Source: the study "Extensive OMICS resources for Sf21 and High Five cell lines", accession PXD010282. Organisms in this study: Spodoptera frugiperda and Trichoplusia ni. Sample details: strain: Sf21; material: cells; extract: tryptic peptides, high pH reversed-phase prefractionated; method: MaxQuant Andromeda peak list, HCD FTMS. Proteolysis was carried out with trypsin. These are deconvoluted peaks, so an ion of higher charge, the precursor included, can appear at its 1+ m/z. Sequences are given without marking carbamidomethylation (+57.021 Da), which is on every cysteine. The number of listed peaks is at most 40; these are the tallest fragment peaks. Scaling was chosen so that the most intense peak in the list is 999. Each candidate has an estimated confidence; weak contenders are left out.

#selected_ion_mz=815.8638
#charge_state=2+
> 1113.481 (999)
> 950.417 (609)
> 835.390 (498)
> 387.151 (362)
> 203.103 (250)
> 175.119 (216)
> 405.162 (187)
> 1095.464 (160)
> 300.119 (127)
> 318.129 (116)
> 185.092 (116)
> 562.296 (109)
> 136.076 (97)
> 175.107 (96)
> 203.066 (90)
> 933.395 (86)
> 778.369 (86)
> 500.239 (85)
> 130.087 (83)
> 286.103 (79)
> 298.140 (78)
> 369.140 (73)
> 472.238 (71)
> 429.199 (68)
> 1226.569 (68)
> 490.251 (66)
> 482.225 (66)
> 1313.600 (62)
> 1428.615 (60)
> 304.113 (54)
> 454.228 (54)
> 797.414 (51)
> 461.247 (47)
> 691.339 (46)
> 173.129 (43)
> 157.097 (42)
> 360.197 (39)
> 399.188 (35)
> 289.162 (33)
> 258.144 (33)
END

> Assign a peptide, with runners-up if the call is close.
  TTDSIYN[Deamidated]GSETTANR, probability 99%

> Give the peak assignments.
immonium Y at 136.076; a2 at 175.107; y1 at 175.119; b2-H2O at 185.092; DS internal at 203.066; b2 at 203.103; TDS-H2O internal at 286.103; y2 at 289.162; b3-H2O at 300.119; TDS internal at 304.113; b3 at 318.129; y3 at 360.197; b4-H2O at 387.151; b4 at 405.162; y4 at 461.247; b5-H2O at 500.239; y5 at 562.296; y6 at 691.339; y7 at 778.369; y8 at 835.390; y9-NH3 at 933.395; y9 at 950.417; y10-H2O at 1095.464; y10 at 1113.481; y11 at 1226.569; y12 at 1313.600; y13 at 1428.615

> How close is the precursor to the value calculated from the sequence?
Theoretical m/z = 815.8632, thus error = +0.7 ppm.